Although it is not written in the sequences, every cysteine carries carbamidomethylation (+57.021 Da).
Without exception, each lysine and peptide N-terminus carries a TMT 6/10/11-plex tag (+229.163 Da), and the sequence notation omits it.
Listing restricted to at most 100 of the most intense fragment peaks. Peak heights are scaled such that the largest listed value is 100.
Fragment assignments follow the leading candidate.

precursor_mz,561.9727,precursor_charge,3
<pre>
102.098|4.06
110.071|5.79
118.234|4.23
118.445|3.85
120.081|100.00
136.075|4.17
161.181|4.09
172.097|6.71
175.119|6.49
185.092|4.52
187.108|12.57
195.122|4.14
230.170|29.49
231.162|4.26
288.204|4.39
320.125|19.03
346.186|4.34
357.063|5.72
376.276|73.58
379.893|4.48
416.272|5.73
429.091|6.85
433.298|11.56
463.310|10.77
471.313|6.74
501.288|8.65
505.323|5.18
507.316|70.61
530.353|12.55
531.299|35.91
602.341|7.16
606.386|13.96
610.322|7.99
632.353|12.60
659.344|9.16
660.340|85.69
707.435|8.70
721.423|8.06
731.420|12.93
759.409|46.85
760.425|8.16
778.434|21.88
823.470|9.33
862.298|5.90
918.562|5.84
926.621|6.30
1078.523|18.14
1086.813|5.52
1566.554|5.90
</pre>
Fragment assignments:
120.08  immonium F
230.17  intact tag
320.13  int FGD
376.28  y1
416.27  b2
507.32  y2
531.30  b3
606.39  y3
660.34  b4
731.42  a5
759.41  b5
760.43  y5-18
778.43  y5
1078.52  b8
Sequence: SVDEVFGDVMK
Estimated probability: 99%
Not ruled out: nothing close
Modifications: only the fixed ones | Molecular formula: C69[13C]8H124N14[15N]2O23S | Monoisotopic mass: 1682.8955 Da | Error: +0.5 ppm | Intensity explained: 69% | Cleavages seen: 8 of 10 | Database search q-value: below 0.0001 | Protein match: UMP-CMP kinase (Cmpk1, Q4KM73) | Location: 180-190 | Measured neutral mass: 1682.896 Da | Residues whose order the peaks leave open: S1-V2, G7-D8

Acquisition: This sample is of Rattus norvegicus origin. Recorded for this sample: strain: INS-1E; material: cell lysate; medium: Krebs-Ringer bicarbonate HEPES buffer; multiplexed conditions: high glucose 16.7 mM and low glucose 2.5 mM at 5, 30 and 60 min. Protein cleavage by trypsin. Recorded on LTQ Orbitrap Elite.